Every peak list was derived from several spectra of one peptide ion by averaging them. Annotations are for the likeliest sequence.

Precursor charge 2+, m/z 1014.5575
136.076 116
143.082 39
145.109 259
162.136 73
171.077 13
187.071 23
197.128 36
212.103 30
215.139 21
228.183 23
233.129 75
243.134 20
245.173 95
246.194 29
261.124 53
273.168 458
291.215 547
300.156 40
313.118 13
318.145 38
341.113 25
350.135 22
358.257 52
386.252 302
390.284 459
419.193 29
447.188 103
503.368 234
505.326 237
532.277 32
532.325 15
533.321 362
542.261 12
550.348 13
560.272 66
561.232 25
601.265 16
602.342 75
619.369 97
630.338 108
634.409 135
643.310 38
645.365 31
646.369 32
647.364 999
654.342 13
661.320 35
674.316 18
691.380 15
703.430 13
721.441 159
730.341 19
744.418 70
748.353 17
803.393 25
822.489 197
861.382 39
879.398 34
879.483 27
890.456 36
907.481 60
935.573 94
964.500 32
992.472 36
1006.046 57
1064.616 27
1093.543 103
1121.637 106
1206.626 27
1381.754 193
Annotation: 647.364 b4, 291.215 y1, 390.284 y2, 273.168 b1, 533.321 b3, 386.252 b2, 145.109 whole tag, 505.326 a3, 503.368 y3, 822.489 y6, 1381.754 y11, 721.441 y5, 634.409 y4, 136.076 immonium Y, 630.338 b4-NH3, 1121.637 y9, 1093.543 b8, 447.188 int PYGE, 619.369 a4, 245.173 a1, 935.573 y7, 233.129 int PY-CO, 744.418 b5, 560.272 int PYGEI, 907.481 b6, 1006.046 precursor-NH3(2+), 261.124 int PY, 358.257 a2, 300.156 int GEI, 318.145 int PYG, 890.456 b6-NH3, 197.128 int IT-H2O, 661.320 int PYGEIT, 964.500 b7, 212.103 int NP, 1064.616 y8, 879.483 a6, 1206.626 b9, 187.071 int GE, 350.135 int YGE, 215.139 int IT, 243.134 int EI, 691.380 y11(2+), 703.430 y5-H2O
Shortlist:
  (itraq4)-QLFNPYGEITSMIVK(itraq4) (confidence 0.99)
Modified residues: an iTRAQ 4-plex tag on the N-terminus and an iTRAQ 4-plex tag on K15; Elemental formula: C88[13C]6H150N20[15N]2O25S; Calculated mass: 2027.1005 Da; Share of listed intensity explained: 89%; Backbone bonds with an ion: 14 of 14; Stretches of unproven order: none

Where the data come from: Sample origin: Plasmodium falciparum. Peptide fragmentation: HCD.